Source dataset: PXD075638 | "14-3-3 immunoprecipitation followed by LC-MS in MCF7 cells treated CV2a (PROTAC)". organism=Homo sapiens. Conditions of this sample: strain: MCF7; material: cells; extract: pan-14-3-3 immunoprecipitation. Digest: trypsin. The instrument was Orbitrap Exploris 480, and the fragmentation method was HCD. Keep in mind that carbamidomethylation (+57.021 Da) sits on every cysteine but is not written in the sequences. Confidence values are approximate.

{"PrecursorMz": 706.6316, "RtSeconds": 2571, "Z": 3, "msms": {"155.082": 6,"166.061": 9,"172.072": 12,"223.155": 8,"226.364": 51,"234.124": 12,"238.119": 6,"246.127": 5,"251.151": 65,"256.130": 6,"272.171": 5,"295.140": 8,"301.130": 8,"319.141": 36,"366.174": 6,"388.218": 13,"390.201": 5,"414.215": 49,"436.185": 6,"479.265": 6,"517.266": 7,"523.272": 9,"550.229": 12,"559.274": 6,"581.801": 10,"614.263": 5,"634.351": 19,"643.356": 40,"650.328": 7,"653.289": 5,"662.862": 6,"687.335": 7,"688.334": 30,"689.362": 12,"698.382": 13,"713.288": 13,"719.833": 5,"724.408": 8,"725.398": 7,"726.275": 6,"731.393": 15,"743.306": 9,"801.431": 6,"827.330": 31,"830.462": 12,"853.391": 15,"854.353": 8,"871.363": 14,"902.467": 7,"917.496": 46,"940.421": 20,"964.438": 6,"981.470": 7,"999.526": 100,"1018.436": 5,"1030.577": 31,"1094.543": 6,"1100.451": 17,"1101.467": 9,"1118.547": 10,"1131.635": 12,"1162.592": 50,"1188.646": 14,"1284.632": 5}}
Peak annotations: 390.201 (y3); 436.185 (b7++); 550.229 (y4); 614.263 (b5); 713.288 (y5); 726.275 (b6-NH3); 743.306 (b6); 827.330 (y6); 854.353 (b7-NH3); 871.363 (b7); 940.421 (y7); 1018.436 (b8); 1100.451 (y8)
Candidate: QHNSFEQFCINYCNEK, secure, 99%
Molecular formula: C90H128N26O30S2
Theoretical neutral mass: 2116.8731 Da
Explained intensity: 15%
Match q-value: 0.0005
Organism: Homo sapiens
Neutral mass: 2116.873 Da
Peptide ends: one end was not made by the enzyme